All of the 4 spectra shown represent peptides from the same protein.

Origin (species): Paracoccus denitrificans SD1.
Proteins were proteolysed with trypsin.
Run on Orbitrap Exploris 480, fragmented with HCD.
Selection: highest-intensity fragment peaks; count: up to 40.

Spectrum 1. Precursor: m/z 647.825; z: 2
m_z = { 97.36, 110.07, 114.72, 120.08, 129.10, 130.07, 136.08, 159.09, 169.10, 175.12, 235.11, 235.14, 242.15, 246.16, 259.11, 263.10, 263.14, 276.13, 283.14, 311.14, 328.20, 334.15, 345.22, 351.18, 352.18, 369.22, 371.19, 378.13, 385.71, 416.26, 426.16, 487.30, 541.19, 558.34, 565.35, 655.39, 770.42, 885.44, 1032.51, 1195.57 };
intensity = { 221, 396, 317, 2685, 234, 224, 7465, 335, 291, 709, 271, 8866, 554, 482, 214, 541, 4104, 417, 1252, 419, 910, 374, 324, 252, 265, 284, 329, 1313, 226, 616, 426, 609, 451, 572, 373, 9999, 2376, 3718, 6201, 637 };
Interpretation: VYFDDPAAAVAR
Estimated probability: 0.99
Annotated peaks: [(175.12, "y1"), (246.16, "y2"), (345.22, "y3"), (416.26, "y4"), (487.30, "y5"), (655.39, "y7"), (328.20, "y7^2"), (770.42, "y8"), (385.71, "y8^2"), (885.44, "y9"), (1032.51, "y10"), (1195.57, "y11"), (263.14, "b2"), (235.14, "a2"), (169.10, "internal PA"), (242.15, "internal AAV"), (263.10, "internal FD"), (283.14, "internal YF-28"), (311.14, "internal YF"), (378.13, "internal FDD"), (426.16, "internal YFD"), (541.19, "internal YFDD"), (120.08, "F immonium"), (136.08, "Y immonium")]

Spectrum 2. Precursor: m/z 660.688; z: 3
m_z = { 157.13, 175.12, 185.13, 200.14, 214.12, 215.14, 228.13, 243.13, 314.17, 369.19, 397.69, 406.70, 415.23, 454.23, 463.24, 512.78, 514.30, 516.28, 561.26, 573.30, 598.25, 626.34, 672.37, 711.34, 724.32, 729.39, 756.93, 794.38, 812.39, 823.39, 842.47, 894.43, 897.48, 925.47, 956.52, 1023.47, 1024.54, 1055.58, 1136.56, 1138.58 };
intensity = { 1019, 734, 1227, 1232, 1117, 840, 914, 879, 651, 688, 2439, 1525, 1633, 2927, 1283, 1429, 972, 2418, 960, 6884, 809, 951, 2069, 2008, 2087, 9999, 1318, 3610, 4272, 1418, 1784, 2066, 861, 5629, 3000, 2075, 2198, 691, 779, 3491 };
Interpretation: RPDGDGITLVNIGVGPSNAK
Estimated probability: 0.99
Annotated peaks: [(516.28, "y5"), (573.30, "y6"), (672.37, "y7"), (729.39, "y8"), (842.47, "y9"), (956.52, "y10"), (1055.58, "y11"), (369.19, "b3"), (598.25, "b6"), (711.34, "b7"), (812.39, "b8"), (406.70, "b8^2"), (925.47, "b9"), (463.24, "b9^2"), (1024.54, "b10"), (512.78, "b10^2"), (1138.58, "b11"), (626.34, "b12^2"), (200.14, "y2-18"), (794.38, "b8-18"), (397.69, "b8-18^2"), (454.23, "b9-18^2"), (897.48, "a9"), (214.12, "internal VN"), (215.14, "internal IT"), (228.13, "internal NI")]

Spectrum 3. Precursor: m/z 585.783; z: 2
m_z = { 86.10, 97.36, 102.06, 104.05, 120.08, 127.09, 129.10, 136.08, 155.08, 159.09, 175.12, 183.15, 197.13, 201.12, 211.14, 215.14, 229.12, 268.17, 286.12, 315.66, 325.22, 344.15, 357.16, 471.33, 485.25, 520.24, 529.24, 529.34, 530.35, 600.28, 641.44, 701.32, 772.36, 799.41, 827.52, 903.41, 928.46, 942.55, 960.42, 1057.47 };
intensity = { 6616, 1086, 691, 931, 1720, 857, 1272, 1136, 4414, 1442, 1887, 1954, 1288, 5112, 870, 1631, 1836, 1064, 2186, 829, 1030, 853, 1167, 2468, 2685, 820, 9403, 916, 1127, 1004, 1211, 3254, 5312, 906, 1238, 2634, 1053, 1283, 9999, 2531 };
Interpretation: LPGMATDFYR
Estimated probability: 0.99
Annotated peaks: [(175.12, "y1"), (485.25, "y3"), (600.28, "y4"), (701.32, "y5"), (772.36, "y6"), (903.41, "y7"), (960.42, "y8"), (1057.47, "y9"), (529.24, "y9^2"), (211.14, "b2"), (268.17, "b3"), (520.24, "y9-18^2"), (183.15, "a2"), (127.09, "internal PG-28"), (155.08, "internal PG"), (286.12, "internal PGM"), (357.16, "internal PGMA"), (86.10, "L/I immonium"), (104.05, "M immonium"), (120.08, "F immonium"), (136.08, "Y immonium")]

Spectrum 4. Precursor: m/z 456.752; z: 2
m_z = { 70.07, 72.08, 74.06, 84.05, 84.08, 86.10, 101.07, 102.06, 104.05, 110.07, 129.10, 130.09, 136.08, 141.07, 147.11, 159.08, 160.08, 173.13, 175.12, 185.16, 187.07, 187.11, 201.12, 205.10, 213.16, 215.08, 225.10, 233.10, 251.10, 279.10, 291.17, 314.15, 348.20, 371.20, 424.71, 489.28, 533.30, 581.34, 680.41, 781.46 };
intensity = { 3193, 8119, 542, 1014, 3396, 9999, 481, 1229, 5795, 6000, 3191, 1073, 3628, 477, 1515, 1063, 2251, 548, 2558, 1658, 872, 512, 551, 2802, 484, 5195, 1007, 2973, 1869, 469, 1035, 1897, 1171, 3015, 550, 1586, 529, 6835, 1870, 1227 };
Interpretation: MTVPIHSK
Estimated probability: 0.99
Annotated peaks: [(147.11, "y1"), (371.20, "y3"), (581.34, "y5"), (291.17, "y5^2"), (680.41, "y6"), (781.46, "y7"), (233.10, "b2"), (129.10, "y1-18"), (130.09, "y1-17"), (215.08, "b2-18"), (314.15, "b3-18"), (205.10, "a2"), (173.13, "internal TV-28"), (201.12, "internal TV"), (225.10, "internal HS"), (348.20, "internal PIH"), (70.07, "P immonium"), (72.08, "V immonium"), (74.06, "T immonium"), (84.08, "K-17 immonium"), (86.10, "L/I immonium"), (104.05, "M immonium"), (110.07, "H immonium")]

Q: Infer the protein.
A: AMP nucleosidase (amn, A1AZ24).

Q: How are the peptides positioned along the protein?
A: VYFDDPAAAVAR (19-30), MTVPIHSK (68-75), RPDGDGITLVNIGVGPSNAK (275-294), LPGMATDFYR (446-455).

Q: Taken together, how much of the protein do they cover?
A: 10% (50 of 494 residues).